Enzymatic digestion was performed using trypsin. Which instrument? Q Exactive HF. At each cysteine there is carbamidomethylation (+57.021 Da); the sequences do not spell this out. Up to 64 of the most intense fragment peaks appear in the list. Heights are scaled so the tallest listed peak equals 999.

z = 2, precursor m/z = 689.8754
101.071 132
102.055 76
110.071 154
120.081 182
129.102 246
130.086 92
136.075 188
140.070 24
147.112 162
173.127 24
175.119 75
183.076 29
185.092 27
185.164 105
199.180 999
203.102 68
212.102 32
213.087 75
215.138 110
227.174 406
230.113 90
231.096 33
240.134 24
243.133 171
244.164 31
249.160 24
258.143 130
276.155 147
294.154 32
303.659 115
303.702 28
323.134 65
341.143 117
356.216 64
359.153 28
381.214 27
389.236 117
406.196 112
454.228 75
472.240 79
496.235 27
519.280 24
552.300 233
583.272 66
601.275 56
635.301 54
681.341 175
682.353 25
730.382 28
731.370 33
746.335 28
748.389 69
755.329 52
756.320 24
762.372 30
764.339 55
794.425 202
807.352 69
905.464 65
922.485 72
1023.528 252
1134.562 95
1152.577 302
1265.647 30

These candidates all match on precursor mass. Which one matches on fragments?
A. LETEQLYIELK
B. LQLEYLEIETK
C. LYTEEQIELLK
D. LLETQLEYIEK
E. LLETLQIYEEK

Option D: LLETQLEYIEK.

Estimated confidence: confident
Annotation: [(101.07, "imm Q"), (102.06, "imm E"), (129.10, "y1-H2O+"), (130.09, "y1-NH3+"), (136.08, "imm Y"), (147.11, "y1+"), (199.18, "a2+"), (203.10, "int(ET-CO)"), (212.10, "int(TQ-H2O)"), (213.09, "int(ET-H2O)"), (215.14, "int(LE-CO)"), (227.17, "b2+"), (230.11, "int(TQ)"), (231.10, "int(ET)"), (243.13, "int(LE)"), (258.14, "y2-H2O+"), (276.16, "y2+"), (341.14, "int(ETQ-H2O)"), (356.22, "b3+"), (359.15, "int(ETQ)"), (389.24, "y3+"), (406.20, "int(LEY)"), (472.24, "int(LETQ)"), (519.28, "int(LEYI)"), (552.30, "y4+"), (681.34, "y5+"), (794.43, "y6+"), (905.46, "y7-NH3+"), (922.49, "y7+"), (1023.53, "y8+"), (1134.56, "y9-H2O+"), (1152.58, "y9+"), (1265.65, "y10+")]